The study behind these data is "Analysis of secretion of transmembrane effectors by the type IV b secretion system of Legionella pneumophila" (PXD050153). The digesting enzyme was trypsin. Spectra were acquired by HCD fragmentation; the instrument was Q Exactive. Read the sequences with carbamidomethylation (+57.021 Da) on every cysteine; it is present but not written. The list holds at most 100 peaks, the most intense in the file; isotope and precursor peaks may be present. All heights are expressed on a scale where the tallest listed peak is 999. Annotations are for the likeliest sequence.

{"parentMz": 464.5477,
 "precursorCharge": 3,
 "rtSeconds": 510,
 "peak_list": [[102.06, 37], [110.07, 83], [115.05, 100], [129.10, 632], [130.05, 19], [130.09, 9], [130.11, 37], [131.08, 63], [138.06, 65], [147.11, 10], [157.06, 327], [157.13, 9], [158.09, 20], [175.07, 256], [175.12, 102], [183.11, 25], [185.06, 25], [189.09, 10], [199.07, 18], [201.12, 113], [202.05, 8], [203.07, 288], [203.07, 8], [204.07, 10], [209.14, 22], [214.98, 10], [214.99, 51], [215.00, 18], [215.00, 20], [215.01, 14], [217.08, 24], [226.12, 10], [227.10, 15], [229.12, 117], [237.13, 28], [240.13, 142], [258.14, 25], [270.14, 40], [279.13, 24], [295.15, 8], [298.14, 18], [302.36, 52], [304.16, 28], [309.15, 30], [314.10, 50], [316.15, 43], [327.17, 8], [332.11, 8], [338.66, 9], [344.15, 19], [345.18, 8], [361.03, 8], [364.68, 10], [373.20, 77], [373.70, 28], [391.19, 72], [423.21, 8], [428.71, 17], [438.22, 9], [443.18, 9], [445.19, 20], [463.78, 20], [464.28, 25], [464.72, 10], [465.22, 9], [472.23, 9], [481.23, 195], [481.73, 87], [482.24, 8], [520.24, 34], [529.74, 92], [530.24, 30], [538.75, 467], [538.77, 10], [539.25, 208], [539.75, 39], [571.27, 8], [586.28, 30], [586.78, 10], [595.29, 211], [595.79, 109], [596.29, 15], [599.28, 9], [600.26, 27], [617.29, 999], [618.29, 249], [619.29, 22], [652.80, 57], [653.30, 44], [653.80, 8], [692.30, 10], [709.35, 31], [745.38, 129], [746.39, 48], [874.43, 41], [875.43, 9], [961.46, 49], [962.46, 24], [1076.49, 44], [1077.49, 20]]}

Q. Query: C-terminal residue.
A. Arginine (R)

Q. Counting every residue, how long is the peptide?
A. It has 12 residues.

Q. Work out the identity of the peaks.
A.
ion	m/z
immonium E	102.06
y1-NH3	158.09
a2	175.07
y1	175.12
b2-H2O	185.06
int(SE-CO)	189.09
int(SE-H2O)	199.07
int(DI-CO)	201.12
b2	203.07
b2 isotope	204.07
int(SE)	217.08
int(PE)	227.10
int(DI)	229.12
int(EK-H2O)	240.13
int(EK)	258.14
b3-H2O	298.14
y2	304.16
y5^2	309.15
int(DSE-H2O)	314.10
b3	316.15
int(SEK-H2O)	327.17
int(DSE)	332.11
int(DID)	344.15
int(SEK)	345.18
y6-NH3^2	364.68
y6^2	373.20
y6^2 isotope	373.70
y3	391.19
y7-H2O^2	428.71
int(PESE)	443.18
int(IDSE)	445.19
y8-H2O^2	472.23
y8^2	481.23
y8^2 isotope	481.73
y8^2 2nd isotope	482.24
y4	520.24
y9-H2O^2	529.74
y9-H2O^2 isotope	530.24
y9^2	538.75
y9^2 isotope	539.25
y9^2 2nd isotope	539.75
y10-H2O^2	586.28
y10-H2O^2 isotope	586.78
y10^2	595.29
y10^2 isotope	595.79
y10^2 2nd isotope	596.29
y5-H2O	599.28
y5-NH3	600.26
y5	617.29
y5 isotope	618.29
y5 2nd isotope	619.29
y11^2	652.80
y11^2 isotope	653.30
y11^2 2nd isotope	653.80
y6	745.38
y6 isotope	746.39
y7	874.43
y7 isotope	875.43
y8	961.46
y8 isotope	962.46
y9	1076.49
y9 isotope	1077.49

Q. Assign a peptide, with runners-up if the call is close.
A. SDIDSEKPESER
Estimated probability: 0.99

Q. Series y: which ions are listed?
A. y1, y2, y3, y4, y5, y6, y7, y8, y9, y10 and y11.

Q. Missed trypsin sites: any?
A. It has none.

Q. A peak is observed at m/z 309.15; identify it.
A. The ion y5^2 accounts for m/z 309.15: the last 5 residues (PESER), charge 2+.